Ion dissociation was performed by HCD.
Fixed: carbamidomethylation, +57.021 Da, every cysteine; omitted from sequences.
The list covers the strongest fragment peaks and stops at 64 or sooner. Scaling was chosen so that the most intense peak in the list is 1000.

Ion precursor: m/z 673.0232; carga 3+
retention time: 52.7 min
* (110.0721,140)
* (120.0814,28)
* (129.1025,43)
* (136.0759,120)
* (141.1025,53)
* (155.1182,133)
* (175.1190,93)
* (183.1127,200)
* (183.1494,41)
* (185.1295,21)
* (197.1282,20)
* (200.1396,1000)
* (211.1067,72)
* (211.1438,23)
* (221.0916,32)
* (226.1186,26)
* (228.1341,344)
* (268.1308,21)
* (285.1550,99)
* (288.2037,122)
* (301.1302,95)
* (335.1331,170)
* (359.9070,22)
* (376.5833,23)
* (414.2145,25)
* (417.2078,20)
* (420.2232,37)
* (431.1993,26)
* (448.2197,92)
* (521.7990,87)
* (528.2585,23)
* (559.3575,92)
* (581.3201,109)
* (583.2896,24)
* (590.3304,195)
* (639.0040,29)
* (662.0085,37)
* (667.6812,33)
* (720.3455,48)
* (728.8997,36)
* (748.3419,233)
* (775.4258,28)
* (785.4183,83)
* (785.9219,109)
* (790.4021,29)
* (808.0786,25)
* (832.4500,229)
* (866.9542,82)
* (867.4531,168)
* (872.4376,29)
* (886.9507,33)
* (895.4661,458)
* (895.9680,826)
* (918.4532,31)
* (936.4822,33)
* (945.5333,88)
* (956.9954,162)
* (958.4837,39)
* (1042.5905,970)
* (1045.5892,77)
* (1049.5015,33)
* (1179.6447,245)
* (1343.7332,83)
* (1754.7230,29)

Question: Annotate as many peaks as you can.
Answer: 110.0721 (immonium H), 136.0759 (immonium Y), 175.1190 (y1), 183.1494 (internal PL-28), 185.1295 (internal LA), 200.1396 (a2), 211.1067 (b2-17), 211.1438 (internal PL), 221.0916 (internal GY), 228.1341 (b2), 268.1308 (b3-17), 285.1550 (b3), 288.2037 (y2), 301.1302 (internal YH), 335.1331 (internal GYN), 414.2145 (internal LYH), 420.2232 (a4), 431.1993 (b4-17), 448.2197 (b4), 521.7990 (y10(2+)), 528.2585 (b9-17(2+)), 559.3575 (y5), 581.3201 (y11-18(2+)), 590.3304 (y11(2+)), 775.4258 (y7), 785.4183 (y14(2+)), 785.9219 (y14(2+)+i), 832.4500 (y8), 866.9542 (y15(2+)), 867.4531 (y15(2+)+i), 886.9507 (y16-17(2+)), 895.4661 (y16(2+)), 895.9680 (y16(2+)+i), 945.5333 (y9), 1042.5905 (y10), 1179.6447 (y11)

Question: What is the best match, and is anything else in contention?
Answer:
1. NLGYNLYHPLGSELASIR (prob. 99%)